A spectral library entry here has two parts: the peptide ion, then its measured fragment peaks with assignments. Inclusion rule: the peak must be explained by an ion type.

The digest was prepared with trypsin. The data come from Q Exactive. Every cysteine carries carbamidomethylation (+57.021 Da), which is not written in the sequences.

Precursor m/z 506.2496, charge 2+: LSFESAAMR
112.087	2	immonium R-NH3
120.081	100	immonium F
159.076	2	internal SA
173.128	24	a2
175.089	2	internal AM-CO
175.118	23	y1
183.112	3	b2-H2O
201.123	15	b2
203.085	8	internal AM
207.112	30	internal SF-CO
230.113	4	internal SAA
235.107	5	internal SF
249.123	18	internal FE-CO
277.117	7	internal FE
289.132	8	y2-NH3
360.169	7	y3-NH3
364.148	3	internal SFE
377.196	6	y3
448.231	7	y4
535.265	66	y5
646.293	10	y6-H2O
664.307	44	y6
811.373	42	y7
880.388	4	y8-H2O
898.404	50	y8
How sure: 0.99

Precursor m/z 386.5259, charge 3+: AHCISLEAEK
102.055	39	immonium E
110.072	29	immonium H
129.103	63	y1-H2O
130.087	43	y1-NH3
147.113	67	y1
173.092	18	internal EA-CO
173.129	10	internal IS-CO
181.109	11	a2
183.076	12	internal EA-H2O
201.087	17	internal EA
201.124	7	internal IS
209.103	100	b2
215.139	8	internal LE-CO
243.134	12	internal LE
258.145	45	y2-H2O
276.156	18	y2
285.128	13	b5++
298.098	5	internal HC
343.144	10	internal CIS-H2O
347.192	28	y3
361.155	4	internal CIS
369.134	68	b3
454.222	41	a4
458.224	37	y4-H2O
476.235	39	y4
482.216	9	b4
551.239	24	b5-H2O
569.249	7	b5
589.316	13	y5
How sure: 0.99

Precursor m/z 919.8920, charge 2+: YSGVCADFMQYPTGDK
129.102	17	y1-H2O
133.043	7	immonium C(cam)
136.076	29	immonium Y
147.113	6	y1
223.108	8	a2
232.076	4	internal CA
233.093	10	b2-H2O
251.103	8	b2
290.114	34	b3-H2O
302.134	5	y3-NH3
308.124	13	b3
317.129	4	internal GVC
319.162	10	y3
347.102	13	internal CAD
371.156	9	internal PTGD
420.212	6	y4
499.253	15	y5-H2O
517.263	100	y5
522.203	4	internal DFMQ
662.316	5	y6-H2O
680.326	45	y6
791.358	15	y7-NH3
808.387	7	y7
939.427	22	y8
1086.491	19	y9
1201.521	28	y10
1272.559	27	y11
1432.593	33	y12
How sure: 0.95

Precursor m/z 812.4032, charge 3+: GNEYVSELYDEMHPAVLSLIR
172.072	12	b2
175.120	4	y1
217.083	5	internal SE
244.094	2	internal NE
245.077	1	internal DE
249.161	4	internal LY-CO
265.119	3	internal EY-CO
269.108	2	internal MH
277.155	2	internal LY
284.088	8	b3-NH3
293.114	3	internal EY
298.141	2	internal VSE-H2O
301.115	14	b3
316.151	1	internal VSE
330.166	5	internal SEL
392.183	2	internal EYV
407.158	1	internal NEY
408.142	2	internal YDE
436.185	2	a4
447.151	3	b4-NH3
464.178	3	b4
488.319	4	y4
494.311	2	y9-H2O++
601.405	6	y5
633.358	2	y11++
700.475	3	y6
771.511	4	y7
851.538	2	y8-NH3
868.563	100	y8
1005.623	34	y9
1136.662	17	y10
1265.707	10	y11
1380.731	23	y12
1543.799	28	y13
1656.888	12	y14
1767.907	2	y15-H2O
1785.924	5	y15
1854.935	2	y16-H2O
1872.953	31	y16
1972.022	13	y17
2135.095	2	y18
How sure: 0.99

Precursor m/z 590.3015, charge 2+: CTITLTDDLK
84.081	18	immonium K-NH3
86.097	44	immonium L/I
101.108	2	immonium K
129.102	20	y1-H2O
130.086	9	y1-NH3
133.044	22	a1
147.113	20	y1
187.145	18	internal TI-CO
197.129	8	internal TI-H2O
215.139	19	internal TI
234.091	50	a2
242.187	2	y2-H2O
244.075	52	b2-H2O
260.197	37	y2
262.086	41	b2
298.177	3	internal TIT-H2O
316.188	5	internal TIT
332.109	26	internal TDD
357.159	23	b3-H2O
375.170	7	b3
375.224	22	y3
445.193	20	internal LTDD
458.207	10	b4-H2O
476.217	2	b4
490.252	20	y4
573.290	4	y5-H2O
704.384	41	y6
787.420	8	y7-H2O
805.432	100	y7
900.501	8	y8-H2O
918.516	67	y8
1019.559	12	y9
How sure: 0.99